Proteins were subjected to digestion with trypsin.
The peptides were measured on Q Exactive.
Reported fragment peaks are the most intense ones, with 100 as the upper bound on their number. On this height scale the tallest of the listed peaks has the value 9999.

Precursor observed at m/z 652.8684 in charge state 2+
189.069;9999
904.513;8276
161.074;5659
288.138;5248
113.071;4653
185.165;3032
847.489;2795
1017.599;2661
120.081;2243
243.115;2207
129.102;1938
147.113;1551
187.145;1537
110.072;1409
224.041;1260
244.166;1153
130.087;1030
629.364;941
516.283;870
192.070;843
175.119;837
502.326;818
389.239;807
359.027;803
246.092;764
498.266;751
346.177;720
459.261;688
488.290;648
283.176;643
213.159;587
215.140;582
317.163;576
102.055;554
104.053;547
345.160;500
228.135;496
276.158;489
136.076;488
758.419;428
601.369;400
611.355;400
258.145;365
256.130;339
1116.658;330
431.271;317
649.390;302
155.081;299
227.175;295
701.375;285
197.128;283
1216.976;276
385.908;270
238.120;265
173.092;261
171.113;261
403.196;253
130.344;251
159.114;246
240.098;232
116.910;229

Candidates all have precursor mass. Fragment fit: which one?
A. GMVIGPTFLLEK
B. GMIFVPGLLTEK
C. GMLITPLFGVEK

GMVIGPTFLLEK, labeled A.

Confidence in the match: 99%
Matched peaks:
102.055 immonium E
104.053 immonium M
120.081 immonium F
129.102 y1-18
130.087 y1-17
147.113 y1
155.081 int(GP)
161.074 a2
171.113 int(IG)
185.165 int(VI-28)
189.069 b2
213.159 int(VI)
227.175 int(LL)
238.120 int(GPT-18)
256.130 int(GPT)
258.145 y2-18
276.158 y2
288.138 b3
346.177 int(PTF)
389.239 y3
403.196 int(GPTF)
459.261 int(PTFL)
502.326 y4
649.390 y5
847.489 y7
904.513 y8
1017.599 y9
1116.658 y10